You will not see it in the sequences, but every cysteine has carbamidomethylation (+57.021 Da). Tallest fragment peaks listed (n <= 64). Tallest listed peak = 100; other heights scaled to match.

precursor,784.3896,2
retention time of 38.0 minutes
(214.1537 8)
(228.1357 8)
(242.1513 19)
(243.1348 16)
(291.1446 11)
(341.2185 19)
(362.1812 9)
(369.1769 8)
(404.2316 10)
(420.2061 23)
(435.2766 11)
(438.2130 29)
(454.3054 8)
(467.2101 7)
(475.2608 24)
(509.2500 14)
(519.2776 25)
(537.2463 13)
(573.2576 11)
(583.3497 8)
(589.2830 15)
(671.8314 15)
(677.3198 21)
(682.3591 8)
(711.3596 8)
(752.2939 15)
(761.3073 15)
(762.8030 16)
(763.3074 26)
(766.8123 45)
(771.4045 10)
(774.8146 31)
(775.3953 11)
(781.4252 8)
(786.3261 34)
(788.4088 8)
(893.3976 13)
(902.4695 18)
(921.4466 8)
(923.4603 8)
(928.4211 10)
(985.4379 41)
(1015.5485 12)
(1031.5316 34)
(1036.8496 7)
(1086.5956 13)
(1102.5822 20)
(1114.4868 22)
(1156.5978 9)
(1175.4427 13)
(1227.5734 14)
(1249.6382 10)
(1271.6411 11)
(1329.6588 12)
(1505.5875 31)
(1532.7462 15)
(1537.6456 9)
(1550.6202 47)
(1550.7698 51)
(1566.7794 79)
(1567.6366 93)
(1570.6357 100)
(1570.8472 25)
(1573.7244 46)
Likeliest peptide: QLVLEGSM(ox)SGDLFR
Est. probability: 45%
Other contenders: QLVIEGSM(ox)SGDLFR (45%)
Leucine and isoleucine cannot be told apart here.
Neutral mass: 1566.765 Da
What each peak is, assuming the first: {"a2": 214.1537, "b2": 242.1513, "b3": 341.2185, "y3": 435.2766, "b4": 454.3054, "b5": 583.3497, "y6-NH3": 677.3198, "y13-H2O(2+)": 711.3596, "prec-H2O(2+)": 775.3953, "y9-CH4SO": 921.4466, "y8": 928.4211, "y9": 985.4379, "y10": 1114.4868, "y11": 1227.5734}

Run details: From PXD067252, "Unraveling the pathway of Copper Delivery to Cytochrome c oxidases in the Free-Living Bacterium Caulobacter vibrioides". Species of origin: Caulobacter vibrioides NA1000. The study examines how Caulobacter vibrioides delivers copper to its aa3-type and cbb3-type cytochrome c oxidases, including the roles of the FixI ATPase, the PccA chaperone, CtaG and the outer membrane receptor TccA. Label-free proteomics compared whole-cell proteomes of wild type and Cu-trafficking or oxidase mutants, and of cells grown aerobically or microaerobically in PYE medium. Sample details: strain: NA1000; material: whole cells. The protein sample was treated with trypsin for digestion. The instrument used was timsTOF Pro.